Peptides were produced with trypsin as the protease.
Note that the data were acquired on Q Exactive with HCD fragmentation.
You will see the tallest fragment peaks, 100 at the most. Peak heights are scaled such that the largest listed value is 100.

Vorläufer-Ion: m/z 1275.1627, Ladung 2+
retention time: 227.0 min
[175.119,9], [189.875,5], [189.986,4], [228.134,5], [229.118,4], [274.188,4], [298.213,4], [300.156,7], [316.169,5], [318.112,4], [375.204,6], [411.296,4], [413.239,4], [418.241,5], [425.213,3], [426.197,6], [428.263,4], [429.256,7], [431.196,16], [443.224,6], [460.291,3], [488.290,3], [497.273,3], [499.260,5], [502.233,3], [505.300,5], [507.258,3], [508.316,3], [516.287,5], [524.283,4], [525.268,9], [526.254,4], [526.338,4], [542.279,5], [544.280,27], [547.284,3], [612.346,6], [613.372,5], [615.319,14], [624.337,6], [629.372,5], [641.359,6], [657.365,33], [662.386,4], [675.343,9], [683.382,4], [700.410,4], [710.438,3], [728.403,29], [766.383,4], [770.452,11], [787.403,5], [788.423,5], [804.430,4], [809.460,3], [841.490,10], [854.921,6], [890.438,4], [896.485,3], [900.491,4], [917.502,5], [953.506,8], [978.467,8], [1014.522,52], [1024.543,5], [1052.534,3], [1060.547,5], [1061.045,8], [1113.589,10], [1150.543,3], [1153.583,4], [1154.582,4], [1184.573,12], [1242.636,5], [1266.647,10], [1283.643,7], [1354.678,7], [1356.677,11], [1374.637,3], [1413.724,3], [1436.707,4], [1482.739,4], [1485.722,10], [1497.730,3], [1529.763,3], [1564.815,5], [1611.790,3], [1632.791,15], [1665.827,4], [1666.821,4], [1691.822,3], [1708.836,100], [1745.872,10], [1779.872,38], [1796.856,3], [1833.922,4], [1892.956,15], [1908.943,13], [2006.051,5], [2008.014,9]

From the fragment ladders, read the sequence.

The precursor ion at m/z 1275.1627 carries charge 2+, so its neutral mass is 2548.311 Da.

Stepping through the y ions from the C-terminus, beginning from water plus a proton (19.018):
y1 175.119: +156.101 = R
y2 274.188: +99.069 = V
y4 460.291: +186.103 = possibly S + V
y6 662.386: +202.095 = possibly A + M, or T + T
y7 809.460: +147.074 = F
y8 896.485: +87.025 = S
y9 953.506: +57.021 = G
y10 1024.543: +71.037 = A
y11 1184.573: +160.030 = C(+57.02)
y12 1283.643: +99.070 = V
y13 1354.678: +71.035 = A
y14 1482.739: +128.061 = Q
y15 1611.790: +129.051 = E
y16 1708.836: +97.046 = P
y17 1779.872: +71.036 = A
y18 1892.956: +113.084 = L/I
y19 2006.051: +113.095 = L/I
Gap between the last y ion and the whole peptide (MH+): 543.27 = a gap, not read here

The b series goes from the N-terminus, and its starting value is a proton (1.007):
b2 229.118: +228.111 = possibly D + L/I, or E + V, or M + P
b4 431.196: +202.078 = possibly A + M, or D + S, or T + T
b5 544.280: +113.084 = L/I
b6 657.365: +113.085 = L/I
b7 770.452: +113.087 = L/I
b8 841.490: +71.038 = A

Partial sequence: [228.111 Da][202.078 Da]LLLAPEQAVC[Carbamidomethyl]AGSF[202.095 Da][186.103 Da]VR. I and L are not distinguished.

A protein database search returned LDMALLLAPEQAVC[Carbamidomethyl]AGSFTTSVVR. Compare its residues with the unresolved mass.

LD weighs 228.111, for the gap of 228.111.
MA weighs 202.078, for the gap of 202.078.
TT weighs 202.095, for the gap of 202.095.
SV weighs 186.100, for the gap of 186.103.
Its calculated mass is 2548.303 Da, and the precursor gives 2548.311.

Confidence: firm
Ion assignments:
175.119: y1+
274.188: y2+
460.291: y4+
662.386: y6+
809.460: y7+
896.485: y8+
953.506: y9+
1024.543: y10+
1184.573: y11+
1283.643: y12+
1354.678: y13+
1482.739: y14+
1611.790: y15+
1708.836: y16+
854.921: y16++
1779.872: y17+
890.438: y17++
1892.956: y18+
2006.051: y19+
229.118: b2+
431.196: b4+
544.280: b5+
657.365: b6+
770.452: b7+
841.490: b8+
1691.822: y16-NH3+
516.287: a5+
629.372: a6+
1266.647: p-NH3++
298.213: ALL internal
316.169: MAL internal
318.112: DMA internal
411.296: ALLL internal
426.197: APEQ internal
429.256: MALL internal
525.268: PEQAV internal
Likely interfering peptide: ELGMPIIMHDFITGGFTANTGLSK, 2+, precursor 1275.65. Ions: b3+ 300.156, y5+ 505.300, y11+ 1052.534, y12+ 1153.583, y16+ 1665.827, y17+ 1796.856